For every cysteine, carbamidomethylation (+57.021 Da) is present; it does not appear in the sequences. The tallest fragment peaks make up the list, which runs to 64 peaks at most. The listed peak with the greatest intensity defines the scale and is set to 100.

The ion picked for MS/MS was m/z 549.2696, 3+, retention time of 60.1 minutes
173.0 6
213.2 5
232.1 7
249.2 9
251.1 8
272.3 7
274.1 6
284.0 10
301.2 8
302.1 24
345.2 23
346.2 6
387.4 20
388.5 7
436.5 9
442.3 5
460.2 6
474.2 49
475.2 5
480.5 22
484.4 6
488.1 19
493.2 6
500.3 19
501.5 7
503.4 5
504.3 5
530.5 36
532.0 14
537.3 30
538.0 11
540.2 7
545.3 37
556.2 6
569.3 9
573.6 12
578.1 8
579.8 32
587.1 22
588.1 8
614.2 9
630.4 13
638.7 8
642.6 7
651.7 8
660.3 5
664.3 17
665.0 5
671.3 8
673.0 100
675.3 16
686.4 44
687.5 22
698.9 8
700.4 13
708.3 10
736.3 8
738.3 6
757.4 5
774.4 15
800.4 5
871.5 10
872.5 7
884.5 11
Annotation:
232.1: y_2 +GR
345.2: y_3 +L
474.2: y_4 +E
545.3: y_5 +A
708.3: y_6 +Y
530.5: y_9++ +LHT
579.8: y_10++ +V
673.0: y_11++ +W
173.0: b_2 +DG
302.1: b_3 +E
488.1: b_4 +W
700.4: b_6 +VL
736.3: b_13++
284.0: b_3-H2O
569.3: b_5-H2O
698.9: b_12-H2O++
274.1: a_3
460.2: a_4
475.2: y_4 13C
Likeliest peptide: DGEWVLHTYAELGR (prob. 99%)
PTMs: none | Formula: C74H108N20O23 | Explained intensity: 45% | Bonds covered: 11 of 13 | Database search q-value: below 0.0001 | From protein: AMP-binding enzyme (H641_02718, U1GLG1) | Protein positions: 32-45 | Residues whose order the peaks leave open: D1-G2, H7-T8

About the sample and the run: This sample is of Cutibacterium granulosum DSM 20700 origin. Proteins were proteolysed with trypsin. Spectra were acquired by CID fragmentation; the instrument was Orbitrap Fusion Lumos. Fragments were measured at unit resolution, so match them within 0.5 m/z.